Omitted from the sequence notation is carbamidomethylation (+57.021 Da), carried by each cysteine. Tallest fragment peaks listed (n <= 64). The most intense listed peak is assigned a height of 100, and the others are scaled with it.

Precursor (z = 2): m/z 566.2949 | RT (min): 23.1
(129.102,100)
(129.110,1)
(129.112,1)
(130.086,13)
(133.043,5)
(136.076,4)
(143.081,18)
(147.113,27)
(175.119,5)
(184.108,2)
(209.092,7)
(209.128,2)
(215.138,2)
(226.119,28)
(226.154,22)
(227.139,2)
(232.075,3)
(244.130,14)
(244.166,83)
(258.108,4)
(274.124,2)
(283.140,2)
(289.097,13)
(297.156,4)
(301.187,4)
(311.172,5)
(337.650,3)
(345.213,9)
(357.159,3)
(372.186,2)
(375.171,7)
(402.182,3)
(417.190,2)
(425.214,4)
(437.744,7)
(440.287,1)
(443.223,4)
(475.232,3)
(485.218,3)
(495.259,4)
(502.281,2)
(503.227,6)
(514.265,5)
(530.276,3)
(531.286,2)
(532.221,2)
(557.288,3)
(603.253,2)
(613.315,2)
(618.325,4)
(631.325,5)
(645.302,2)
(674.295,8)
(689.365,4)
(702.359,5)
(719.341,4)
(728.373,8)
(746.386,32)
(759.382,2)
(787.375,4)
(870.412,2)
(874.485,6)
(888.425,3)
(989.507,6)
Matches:
1. AADKGACLTPK (confidence 99%)
PTMs: only the fixed ones | Elemental formula: C47H82N14O16S | Mass error: -0.1 ppm | Matched intensity: 81% | Bond coverage: 9 of 10 | Specificity: one end was not made by the enzyme | Order not fixed by the main ion series: none
Explained peaks:
(129.102,100) (y1-H2O+)
(129.110,1) (unassigned)
(129.112,1) (unassigned)
(130.086,13) (y1-NH3+)
(133.043,5) (imm. C(cam))
(136.076,4) (unassigned)
(143.081,18) (b2+)
(147.113,27) (y1+)
(175.119,5) (unassigned)
(184.108,2) (unassigned)
(209.092,7) (unassigned)
(209.128,2) (unassigned)
(215.138,2) (LT internal)
(226.119,28) (unassigned)
(226.154,22) (y2-H2O+)
(227.139,2) (y2-NH3+)
(232.075,3) (AC internal)
(244.130,14) (DK internal)
(244.166,83) (y2+)
(258.108,4) (b3+)
(274.124,2) (CL internal)
(283.140,2) (unassigned)
(289.097,13) (GAC internal)
(297.156,4) (unassigned)
(301.187,4) (unassigned)
(311.172,5) (unassigned)
(337.650,3) (b7++)
(345.213,9) (y3+)
(357.159,3) (CLT-H2O internal)
(372.186,2) (ADKG internal)
(375.171,7) (CLT internal)
(402.182,3) (GACL internal)
(417.190,2) (KGAC internal)
(425.214,4) (b5-H2O+)
(437.744,7) (y8++)
(440.287,1) (y4-H2O+)
(443.223,4) (b5+)
(475.232,3) (unassigned)
(485.218,3) (unassigned)
(495.259,4) (y9++)
(502.281,2) (unassigned)
(503.227,6) (unassigned)
(514.265,5) (b6+)
(530.276,3) (unassigned)
(531.286,2) (unassigned)
(532.221,2) (unassigned)
(557.288,3) (prec-H2O++)
(603.253,2) (unassigned)
(613.315,2) (unassigned)
(618.325,4) (y5+)
(631.325,5) (unassigned)
(645.302,2) (unassigned)
(674.295,8) (b7+)
(689.365,4) (y6+)
(702.359,5) (unassigned)
(719.341,4) (unassigned)
(728.373,8) (y7-H2O+)
(746.386,32) (y7+)
(759.382,2) (a8+)
(787.375,4) (b8+)
(870.412,2) (b9-H2O+)
(874.485,6) (y8+)
(888.425,3) (b9+)
(989.507,6) (y9+)

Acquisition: Protease: trypsin. The measurements used Q Exactive as the mass spectrometer and HCD for fragmentation.